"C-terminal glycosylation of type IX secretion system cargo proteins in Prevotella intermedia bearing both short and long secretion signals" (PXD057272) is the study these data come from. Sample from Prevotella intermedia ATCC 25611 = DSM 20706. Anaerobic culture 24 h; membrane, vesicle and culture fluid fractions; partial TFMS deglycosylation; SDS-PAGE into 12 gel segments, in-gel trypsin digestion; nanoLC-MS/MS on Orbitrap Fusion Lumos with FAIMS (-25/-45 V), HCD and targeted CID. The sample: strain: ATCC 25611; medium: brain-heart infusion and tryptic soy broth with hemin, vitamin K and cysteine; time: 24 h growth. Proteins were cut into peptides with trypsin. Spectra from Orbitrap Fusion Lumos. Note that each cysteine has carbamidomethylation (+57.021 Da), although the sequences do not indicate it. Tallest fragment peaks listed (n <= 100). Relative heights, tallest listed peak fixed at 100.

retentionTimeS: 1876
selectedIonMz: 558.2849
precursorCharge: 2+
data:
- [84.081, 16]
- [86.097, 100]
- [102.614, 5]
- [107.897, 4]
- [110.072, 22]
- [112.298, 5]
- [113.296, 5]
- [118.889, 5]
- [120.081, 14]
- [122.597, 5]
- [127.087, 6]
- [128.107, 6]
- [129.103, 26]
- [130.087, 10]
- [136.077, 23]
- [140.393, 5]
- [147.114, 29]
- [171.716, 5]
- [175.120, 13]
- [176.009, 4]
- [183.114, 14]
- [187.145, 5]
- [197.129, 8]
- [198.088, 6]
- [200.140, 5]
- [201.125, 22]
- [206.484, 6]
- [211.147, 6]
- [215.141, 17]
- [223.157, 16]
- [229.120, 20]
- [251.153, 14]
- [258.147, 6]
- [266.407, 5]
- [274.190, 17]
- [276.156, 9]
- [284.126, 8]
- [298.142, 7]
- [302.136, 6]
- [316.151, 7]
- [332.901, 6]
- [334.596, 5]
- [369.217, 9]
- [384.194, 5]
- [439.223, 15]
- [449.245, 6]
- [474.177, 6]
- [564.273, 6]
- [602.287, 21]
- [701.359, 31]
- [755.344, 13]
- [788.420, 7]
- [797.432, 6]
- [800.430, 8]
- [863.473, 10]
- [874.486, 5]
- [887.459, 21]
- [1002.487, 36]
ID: LDSVVYYEK (firm, 99%)
Mods: none
Formula: C52H78N10O17
Precursor error: +0.5 ppm
Intensity explained: 59%
Bond coverage: 8 of 8
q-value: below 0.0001
From protein: DNA-directed RNA polymerase subunit beta' (rpoC, A0A2G9IHY2)
Organism: Prevotella intermedia
Order taken from the database: none
Interpreted peaks:
ion	m/z
L/I immonium	86.097
y8	1002.487
y5	701.359
y1	147.114
y1-H2O	129.103
Y immonium	136.077
a2	201.125
y7	887.459
y4	602.287
b2	229.120
K-NH3 immonium	84.081
y3	439.223
y1-NH3	130.087
y2	276.156
int. DSV-H2O	284.126
y6	800.430
b3-H2O	298.142
b3	316.151
int. DSV	302.136
y2-H2O	258.147
int. SVVY	449.245